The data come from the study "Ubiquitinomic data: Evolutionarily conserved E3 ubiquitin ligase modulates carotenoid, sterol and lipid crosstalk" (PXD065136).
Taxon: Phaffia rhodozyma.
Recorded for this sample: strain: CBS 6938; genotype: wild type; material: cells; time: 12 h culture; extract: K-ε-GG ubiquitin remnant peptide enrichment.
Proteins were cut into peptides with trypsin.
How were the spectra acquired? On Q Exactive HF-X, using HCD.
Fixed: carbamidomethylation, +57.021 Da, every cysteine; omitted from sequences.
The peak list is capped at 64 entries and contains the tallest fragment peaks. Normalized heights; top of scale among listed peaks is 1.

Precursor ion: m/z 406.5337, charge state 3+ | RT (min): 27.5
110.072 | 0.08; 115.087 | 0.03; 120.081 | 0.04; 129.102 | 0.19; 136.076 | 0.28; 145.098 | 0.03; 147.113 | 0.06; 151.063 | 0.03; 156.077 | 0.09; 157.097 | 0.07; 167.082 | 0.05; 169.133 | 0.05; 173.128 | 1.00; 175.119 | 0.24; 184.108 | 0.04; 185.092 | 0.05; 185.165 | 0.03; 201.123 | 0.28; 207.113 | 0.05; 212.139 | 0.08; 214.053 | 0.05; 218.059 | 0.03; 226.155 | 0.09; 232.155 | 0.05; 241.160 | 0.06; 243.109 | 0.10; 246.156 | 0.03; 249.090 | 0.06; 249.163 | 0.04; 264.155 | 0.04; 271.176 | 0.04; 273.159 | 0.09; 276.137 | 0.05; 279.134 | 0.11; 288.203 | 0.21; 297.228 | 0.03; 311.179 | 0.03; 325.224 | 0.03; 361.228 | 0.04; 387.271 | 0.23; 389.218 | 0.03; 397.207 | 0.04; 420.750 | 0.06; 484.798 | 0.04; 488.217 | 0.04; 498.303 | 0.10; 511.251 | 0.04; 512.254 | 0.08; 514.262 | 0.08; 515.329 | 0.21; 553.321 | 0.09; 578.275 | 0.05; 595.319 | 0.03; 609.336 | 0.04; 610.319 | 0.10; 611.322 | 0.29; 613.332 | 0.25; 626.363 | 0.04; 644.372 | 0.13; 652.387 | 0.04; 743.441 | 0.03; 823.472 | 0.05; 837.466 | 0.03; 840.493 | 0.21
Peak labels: 110.07 imm(H), 136.08 imm(Y), 175.12 y1, 246.16 y2, 553.32 y5, 652.39 y6, 837.47 y8
Putative IDs: {"YGCGQVGHLAR": 0.65}